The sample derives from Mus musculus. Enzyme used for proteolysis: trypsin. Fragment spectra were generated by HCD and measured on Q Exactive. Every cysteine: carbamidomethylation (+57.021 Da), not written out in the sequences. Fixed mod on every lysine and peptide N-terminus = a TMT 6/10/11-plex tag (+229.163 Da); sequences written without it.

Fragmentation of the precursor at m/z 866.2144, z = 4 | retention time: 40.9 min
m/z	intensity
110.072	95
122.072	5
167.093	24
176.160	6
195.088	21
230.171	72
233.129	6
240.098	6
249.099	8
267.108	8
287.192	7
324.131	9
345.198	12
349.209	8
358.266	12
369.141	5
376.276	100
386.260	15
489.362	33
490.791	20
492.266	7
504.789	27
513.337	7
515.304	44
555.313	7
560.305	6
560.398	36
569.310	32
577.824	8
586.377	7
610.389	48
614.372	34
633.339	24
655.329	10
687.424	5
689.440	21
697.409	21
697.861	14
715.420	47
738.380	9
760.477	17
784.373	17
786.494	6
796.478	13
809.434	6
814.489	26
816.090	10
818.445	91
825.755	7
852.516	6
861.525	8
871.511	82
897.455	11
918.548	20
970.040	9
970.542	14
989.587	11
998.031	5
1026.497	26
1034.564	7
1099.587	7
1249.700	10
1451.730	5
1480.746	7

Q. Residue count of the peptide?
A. Length: 26 residues.

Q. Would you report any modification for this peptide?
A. Affirmative: dioxidation on W16.

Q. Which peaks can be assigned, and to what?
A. y1+ = 376.276, y2+ = 489.362, y3+ = 560.398, y4+ = 689.440, y5+ = 760.477, y6+ = 861.525, y7+ = 918.548, y8+ = 989.587, y10+ = 1249.700, y14++ = 970.040, y15++ = 1034.564, b1+ = 287.192, b2+ = 386.260, b3+ = 515.304, b4+ = 614.372, b5+ = 715.420, b6+ = 814.489, b7+ = 871.511, b8++ = 504.789, b9++ = 569.310, b10++ = 633.339, b11++ = 697.861, b15++ = 998.031, b16+++ = 738.380, b23++ = 1451.730, b5-H2O+ = 697.409, b6-H2O+ = 796.478, b9-H2O++ = 560.305, a2+ = 358.266, a4+ = 586.377, a5+ = 687.424, a6+ = 786.494, internal GH-CO = 167.093, internal GH = 195.088, internal HE-H2O = 249.099, internal HE = 267.108, internal GHE = 324.131, H immonium = 110.072, whole tag = 230.171, y14++ isotope = 970.542

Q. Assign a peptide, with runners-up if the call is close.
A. GVEVTVGHEQEEGGKW(+31.99)PYAGTAEAIK
How sure: 90%
Not ruled out: none close

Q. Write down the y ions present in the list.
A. y1, y2, y3, y4, y5, y6, y7, y8, y10, y14 and y15.

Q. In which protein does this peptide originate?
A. Glutamine amidotransferase-like class 1 domain-containing protein 3, mitochondrial (Gatd3, Q9D172), residues 187 to 212 (not unique: other genes encoding it, 1).